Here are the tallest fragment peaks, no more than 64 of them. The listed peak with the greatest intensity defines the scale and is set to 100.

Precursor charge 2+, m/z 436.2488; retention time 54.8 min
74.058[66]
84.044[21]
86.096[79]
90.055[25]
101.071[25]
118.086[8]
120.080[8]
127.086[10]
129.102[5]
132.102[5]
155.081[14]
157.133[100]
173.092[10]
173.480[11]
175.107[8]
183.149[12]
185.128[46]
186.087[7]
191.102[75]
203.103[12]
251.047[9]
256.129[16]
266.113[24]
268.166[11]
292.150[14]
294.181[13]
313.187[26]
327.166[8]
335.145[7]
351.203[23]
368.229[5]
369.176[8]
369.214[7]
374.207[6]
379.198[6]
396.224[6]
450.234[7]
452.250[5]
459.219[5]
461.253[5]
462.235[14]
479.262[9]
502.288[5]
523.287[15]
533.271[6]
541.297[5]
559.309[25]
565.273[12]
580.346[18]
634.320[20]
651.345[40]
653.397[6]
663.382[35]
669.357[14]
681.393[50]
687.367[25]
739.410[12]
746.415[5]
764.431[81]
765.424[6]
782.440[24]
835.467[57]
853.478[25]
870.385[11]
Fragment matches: 90.055 y(1) | 191.102 y(2) | 292.150 y(3) | 502.288 y(5) | 559.309 y(6) | 687.367 y(7) | 185.128 b(2) | 313.187 b(3) | 580.346 b(6) | 681.393 b(7) | 782.440 b(8) | 173.092 y(2)-H2O | 541.297 y(6)-H2O | 669.357 y(7)-H2O | 450.234 b(5)-NH3 | 663.382 b(7)-H2O | 764.431 b(8)-H2O | 157.133 a(2) | 653.397 a(7) | 127.086 internal GP-CO | 155.081 internal GP | 175.107 internal TT-CO | 186.087 internal QG | 203.103 internal TT | 268.166 internal GPL | 369.214 internal GPLT | 396.224 internal IQGP | 84.044 imm. Q-NH3 | 86.096 imm. L/I | 101.071 imm. Q
First choice: AIQGPLTTA (99%)
Modifications: none | Theoretical neutral mass: 870.4811 Da | Share of listed intensity explained: 62% | From protein: 2-iminobutanoate/2-iminopropanoate deaminase (RIDA, P52758) | Protein positions: 127-135

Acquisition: The sample derives from Homo sapiens. Sample details: run type: fraction series; strain: SK-N-MC expressing HLA-A*02:01; material: cells; health: Ewing sarcoma; treatment: untreated; extract: HLA class I peptides (bb7.2 immunoprecipitation); fraction: 5. These are peptides measured without any protease digest. The spectra were recorded on Orbitrap Fusion.